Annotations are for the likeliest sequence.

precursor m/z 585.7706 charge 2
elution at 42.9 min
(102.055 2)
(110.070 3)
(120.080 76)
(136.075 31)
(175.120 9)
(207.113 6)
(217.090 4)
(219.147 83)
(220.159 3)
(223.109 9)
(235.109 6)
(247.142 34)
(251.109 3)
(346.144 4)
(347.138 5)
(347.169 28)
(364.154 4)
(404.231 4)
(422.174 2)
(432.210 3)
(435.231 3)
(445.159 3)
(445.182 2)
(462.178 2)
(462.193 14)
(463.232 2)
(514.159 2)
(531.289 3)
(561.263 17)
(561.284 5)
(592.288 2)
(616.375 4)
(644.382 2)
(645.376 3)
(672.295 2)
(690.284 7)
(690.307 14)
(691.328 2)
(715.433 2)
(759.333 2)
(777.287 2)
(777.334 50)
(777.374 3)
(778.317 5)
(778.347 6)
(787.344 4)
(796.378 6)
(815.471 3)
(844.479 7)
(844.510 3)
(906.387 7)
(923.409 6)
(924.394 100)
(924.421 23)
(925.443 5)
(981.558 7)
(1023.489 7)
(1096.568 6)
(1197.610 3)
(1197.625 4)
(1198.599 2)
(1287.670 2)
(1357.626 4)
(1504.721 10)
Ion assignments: imm E (102.055) | imm F (120.080) | y(1) (175.120) | internal-FS-CO (207.113) | a(2) (219.147) | internal-FS (235.109) | b(2) (247.142) | y(3) (347.169) | internal-FSE (364.154) | y(4)-NH3 (445.159) | y(4) (462.193) | b(4)-H2O (463.232) | y(5) (561.263) | b(5)-H2O (592.288) | y(6)-H2O (672.295) | y(6) (690.307) | y(7)-H2O (759.333) | y(7) (777.334) | y(8)-H2O (906.387) | y(8) (924.394) | y(9) (1023.489)
Candidate sequences:
  FVFSEVN(deam)GDR (prob. 99%)
Formula: C52H75N13O18 | Precursor mass error: -7.4 ppm | Cleavages seen: 8 of 9 | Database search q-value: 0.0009 | Order taken from the database: G8-D9

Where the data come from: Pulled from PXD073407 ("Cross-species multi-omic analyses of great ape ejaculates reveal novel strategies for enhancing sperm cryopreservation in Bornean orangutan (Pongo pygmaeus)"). Species listed for the study: Pan troglodytes and Pongo pygmaeus. Sample details: material: seminal plasma. The proteins were cleaved with trypsin. Instrument used: Orbitrap Fusion.